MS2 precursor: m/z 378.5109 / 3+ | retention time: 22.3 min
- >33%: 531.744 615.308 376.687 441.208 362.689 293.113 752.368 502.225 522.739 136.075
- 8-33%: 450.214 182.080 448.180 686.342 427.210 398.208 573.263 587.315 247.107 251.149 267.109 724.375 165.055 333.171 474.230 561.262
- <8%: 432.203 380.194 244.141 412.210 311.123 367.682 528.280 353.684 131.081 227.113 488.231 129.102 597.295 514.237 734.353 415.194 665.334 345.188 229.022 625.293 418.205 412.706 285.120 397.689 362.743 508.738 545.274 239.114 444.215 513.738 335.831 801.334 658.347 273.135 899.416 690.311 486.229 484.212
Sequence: ASREEIHEY
ID confidence: 99%
Competing matches: -
Molecular formula: C48H72N14O18
Calculated mass: 1132.5149 Da
Intensity explained: 40%
Precursor neutral mass: 1132.511 Da
Termini: one end was not made by the enzyme
Order taken from the database: R3-E4
Explained peaks: y8++ 531.74, y2-H2O+ 293.11, internal SREE 502.23, y8-H2O++ 522.74, imm. Y 136.08, y1+ 182.08, y3+ 448.18, b6+ 686.34, b5+ 573.26, y4+ 561.26, internal EIH 380.19, b7++ 412.21, y2+ 311.12, a2+ 131.08, y7++ 488.23, internal REE 415.19, b4+ 444.22, y6-H2O+ 801.33, a6+ 658.35, y5+ 690.31

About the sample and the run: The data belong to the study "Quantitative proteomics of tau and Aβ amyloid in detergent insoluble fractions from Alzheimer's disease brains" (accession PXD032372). Species: Homo sapiens. Sample conditions: material: frontal cortex; clinical group: Alzheimer's disease. The enzyme used for digestion was trypsin. The instrument was Orbitrap Eclipse, and the fragmentation method was HCD.